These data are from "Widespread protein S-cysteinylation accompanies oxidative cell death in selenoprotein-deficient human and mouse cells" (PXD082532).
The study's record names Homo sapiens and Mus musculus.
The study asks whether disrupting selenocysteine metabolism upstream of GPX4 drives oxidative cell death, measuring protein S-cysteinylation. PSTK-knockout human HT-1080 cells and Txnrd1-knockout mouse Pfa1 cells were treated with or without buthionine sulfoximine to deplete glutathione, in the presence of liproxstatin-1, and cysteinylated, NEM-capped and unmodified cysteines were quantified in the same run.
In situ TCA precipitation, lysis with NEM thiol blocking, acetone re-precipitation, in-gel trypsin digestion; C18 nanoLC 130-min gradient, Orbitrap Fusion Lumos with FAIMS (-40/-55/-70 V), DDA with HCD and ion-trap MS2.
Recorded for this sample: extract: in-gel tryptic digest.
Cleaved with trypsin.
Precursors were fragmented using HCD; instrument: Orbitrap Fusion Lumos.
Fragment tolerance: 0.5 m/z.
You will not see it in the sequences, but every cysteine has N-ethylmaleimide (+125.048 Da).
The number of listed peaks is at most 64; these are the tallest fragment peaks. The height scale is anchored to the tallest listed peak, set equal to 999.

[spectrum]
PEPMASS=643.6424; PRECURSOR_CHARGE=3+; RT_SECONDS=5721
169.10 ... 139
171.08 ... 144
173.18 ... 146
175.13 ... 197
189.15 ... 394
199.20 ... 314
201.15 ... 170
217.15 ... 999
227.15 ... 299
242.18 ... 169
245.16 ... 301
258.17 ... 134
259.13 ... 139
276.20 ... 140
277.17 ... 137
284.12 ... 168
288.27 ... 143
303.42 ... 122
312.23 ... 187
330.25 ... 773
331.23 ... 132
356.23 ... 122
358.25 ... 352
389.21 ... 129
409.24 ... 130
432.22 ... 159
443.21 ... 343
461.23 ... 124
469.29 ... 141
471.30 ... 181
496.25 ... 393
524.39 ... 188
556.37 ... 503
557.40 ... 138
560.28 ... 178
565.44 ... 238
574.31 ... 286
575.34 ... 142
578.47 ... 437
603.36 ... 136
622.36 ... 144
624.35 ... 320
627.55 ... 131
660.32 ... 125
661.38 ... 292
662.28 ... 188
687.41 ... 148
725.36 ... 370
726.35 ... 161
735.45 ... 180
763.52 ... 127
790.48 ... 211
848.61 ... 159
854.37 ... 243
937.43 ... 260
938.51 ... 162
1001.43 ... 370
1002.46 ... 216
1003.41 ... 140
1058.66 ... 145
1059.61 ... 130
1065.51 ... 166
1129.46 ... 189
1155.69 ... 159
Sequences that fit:
* SELLMIIQM(ox)ETQSSM(ox)R [0.99]
Mods: oxidation on M9 and oxidation on M15 | Elemental formula: C78H137N21O29S3 | Precursor mass error: +0.0 ppm | Explained intensity: 46% | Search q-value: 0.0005 | Observed mass: 1927.905 Da | Order taken from the database: S1-E2, S14-M15
Matched peaks: y1 at 175.13, a2 at 189.15, b2 at 217.15, b3-H2O at 312.23, b3 at 330.25, y3 at 409.24, b4 at 443.21, y4 at 496.25, b5-H2O or y9-H2O^2 at 556.37, y9^2 at 565.44, b5 at 574.31, b5 13C at 575.34, y5 at 624.35, b6 at 687.41, y6 at 725.36, y6 13C at 726.35, y7 at 854.37, y8 at 1001.43, y8 13C at 1002.46, y9 at 1129.46